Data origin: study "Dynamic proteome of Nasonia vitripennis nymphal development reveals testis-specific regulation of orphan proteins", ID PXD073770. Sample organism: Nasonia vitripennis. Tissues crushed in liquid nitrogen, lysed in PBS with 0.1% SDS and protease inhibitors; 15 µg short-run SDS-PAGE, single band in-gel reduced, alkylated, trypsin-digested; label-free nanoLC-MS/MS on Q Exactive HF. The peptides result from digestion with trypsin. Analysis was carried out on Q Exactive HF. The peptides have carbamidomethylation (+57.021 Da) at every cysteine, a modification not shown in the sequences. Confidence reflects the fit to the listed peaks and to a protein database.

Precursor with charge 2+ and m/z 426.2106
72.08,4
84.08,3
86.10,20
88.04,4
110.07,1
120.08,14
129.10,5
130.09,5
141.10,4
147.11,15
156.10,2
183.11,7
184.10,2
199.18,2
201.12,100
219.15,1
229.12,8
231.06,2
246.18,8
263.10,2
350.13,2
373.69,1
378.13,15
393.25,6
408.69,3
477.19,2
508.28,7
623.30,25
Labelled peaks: 147.11 [y1 +K]; 246.18 [y2 +V]; 393.25 [y3 +F]; 508.28 [y4 +D]; 623.30 [y5 +D]; 229.12 [b2 +DL]; 129.10 [y1-H2O]; 130.09 [y1-NH3]; 88.04 [a1]; 201.12 [a2]; 231.06 [internal-DD]; 263.10 [internal-DF]; 378.13 [internal-DDF]; 477.19 [internal-DDFV]; 72.08 [immonium V]; 84.08 [immonium K-NH3]; 86.10 [immonium L/I]; 120.08 [immonium F]
Peptide: DLDDFVK
Confidence in the match: confident
Mods: none; Intensity explained: 91%; Taxon: Nasonia vitripennis; Precursor neutral mass: 850.407 Da; Order not shown by the fragments: D1-L2